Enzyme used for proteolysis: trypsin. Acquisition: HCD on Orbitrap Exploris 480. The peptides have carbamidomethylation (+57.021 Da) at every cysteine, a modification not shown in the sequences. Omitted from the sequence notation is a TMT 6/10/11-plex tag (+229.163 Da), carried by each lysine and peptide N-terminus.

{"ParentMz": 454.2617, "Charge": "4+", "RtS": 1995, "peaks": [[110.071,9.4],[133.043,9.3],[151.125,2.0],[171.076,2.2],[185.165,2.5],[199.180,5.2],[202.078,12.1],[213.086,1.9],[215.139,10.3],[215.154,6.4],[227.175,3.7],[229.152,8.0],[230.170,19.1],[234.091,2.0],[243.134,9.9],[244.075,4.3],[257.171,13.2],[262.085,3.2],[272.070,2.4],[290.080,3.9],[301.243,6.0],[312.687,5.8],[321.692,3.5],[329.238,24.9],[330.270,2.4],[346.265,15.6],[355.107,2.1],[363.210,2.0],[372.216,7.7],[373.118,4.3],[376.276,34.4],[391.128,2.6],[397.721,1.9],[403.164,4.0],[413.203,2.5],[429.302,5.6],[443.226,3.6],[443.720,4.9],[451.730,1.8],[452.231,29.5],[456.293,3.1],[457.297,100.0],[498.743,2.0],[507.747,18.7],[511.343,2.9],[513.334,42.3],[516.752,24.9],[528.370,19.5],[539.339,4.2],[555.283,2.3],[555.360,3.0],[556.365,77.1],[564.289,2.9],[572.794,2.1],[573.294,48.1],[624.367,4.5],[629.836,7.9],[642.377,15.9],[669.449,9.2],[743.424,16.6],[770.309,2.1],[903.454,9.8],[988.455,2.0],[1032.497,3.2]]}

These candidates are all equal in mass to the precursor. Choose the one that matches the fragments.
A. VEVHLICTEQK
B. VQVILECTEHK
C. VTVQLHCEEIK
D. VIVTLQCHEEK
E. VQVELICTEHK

Best fit: B
Matches (b and y ions) = 2 for A, 17 for B, 2 for C, 2 for D and 13 for E.

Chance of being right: 99%
Ion assignments: 110.07 imm(H); 133.04 imm(C(cam)); 199.18 int(IL-CO); 215.14 int(LE-CO); 227.18 int(IL); 230.17 intact tag; 234.09 int(CT-CO); 243.13 int(LE); 244.08 int(CT-H2O); 257.17 y2++; 262.09 int(CT); 272.07 int(EC-H2O); 290.08 int(EC); 301.24 a1+; 312.69 y3-H2O++; 321.69 y3++; 329.24 b1+; 363.21 y4-H2O++; 372.22 y4++; 373.12 int(ECT-H2O); 376.28 y1+; 391.13 int(ECT); 403.16 int(LEC); 429.30 a2+; 443.23 y5-H2O++; 443.72 y5-NH3++; 452.23 y5++; 457.30 b2+; 507.75 y6-H2O++; 513.33 y2+; 516.75 y6++; 528.37 a3+; 539.34 b3-NH3+; 556.37 b3+; 564.29 y7-H2O++; 573.29 y7++; 624.37 y3-H2O+; 629.84 y8++; 642.38 y3+; 669.45 b4+; 743.42 y4+; 903.45 y5+; 1032.50 y6+